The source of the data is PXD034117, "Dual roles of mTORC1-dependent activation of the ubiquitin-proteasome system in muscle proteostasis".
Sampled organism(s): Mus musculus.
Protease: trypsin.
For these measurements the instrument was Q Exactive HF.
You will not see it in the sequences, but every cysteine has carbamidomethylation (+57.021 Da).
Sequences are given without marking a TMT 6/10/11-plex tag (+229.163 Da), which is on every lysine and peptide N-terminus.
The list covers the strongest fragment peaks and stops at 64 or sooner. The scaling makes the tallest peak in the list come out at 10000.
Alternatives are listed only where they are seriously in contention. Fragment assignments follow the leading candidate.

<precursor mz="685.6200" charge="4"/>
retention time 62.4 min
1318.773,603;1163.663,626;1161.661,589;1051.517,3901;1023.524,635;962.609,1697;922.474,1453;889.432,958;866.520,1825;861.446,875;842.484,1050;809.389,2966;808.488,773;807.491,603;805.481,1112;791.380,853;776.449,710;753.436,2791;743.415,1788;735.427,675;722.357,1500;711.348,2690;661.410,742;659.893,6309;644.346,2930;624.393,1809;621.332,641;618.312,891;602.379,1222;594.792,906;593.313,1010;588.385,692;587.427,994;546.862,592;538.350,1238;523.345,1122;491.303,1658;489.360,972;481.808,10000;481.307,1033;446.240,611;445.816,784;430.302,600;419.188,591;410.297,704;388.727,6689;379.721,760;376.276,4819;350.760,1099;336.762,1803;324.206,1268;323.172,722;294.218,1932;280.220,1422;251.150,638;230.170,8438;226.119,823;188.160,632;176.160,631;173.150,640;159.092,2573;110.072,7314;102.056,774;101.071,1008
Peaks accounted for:
- y1, 376.28
- y2, 491.30
- y3^2, 324.21
- y4, 776.45
- y4^2, 388.73
- y5^2, 446.24
- y8^2, 618.31
- y9^2, 711.35
- y12^2, 889.43
- b1, 587.43
- b1^2, 294.22
- b2^2, 350.76
- b4, 962.61
- b4^2, 481.81
- b5^2, 538.35
- b6^2, 602.38
- b7, 1318.77
- b7^2, 659.89
- y4-18^2, 379.72
- immonium Q, 101.07
- immonium E, 102.06
- immonium W, 159.09
- tag ion, 230.17
First choice: KIFDLQDWSQEDERDK, probability 0.99
Mods: only the fixed ones; Chemical formula: C113[13C]12H194N27[15N]3O38; Precursor mass error: +0.9 ppm; Bond coverage: 12 of 15; Protein match: Succinate--CoA ligase [ADP-forming] subunit beta, mitochondrial (Sucla2, Q9Z2I9); Precursor neutral mass: 2738.451 Da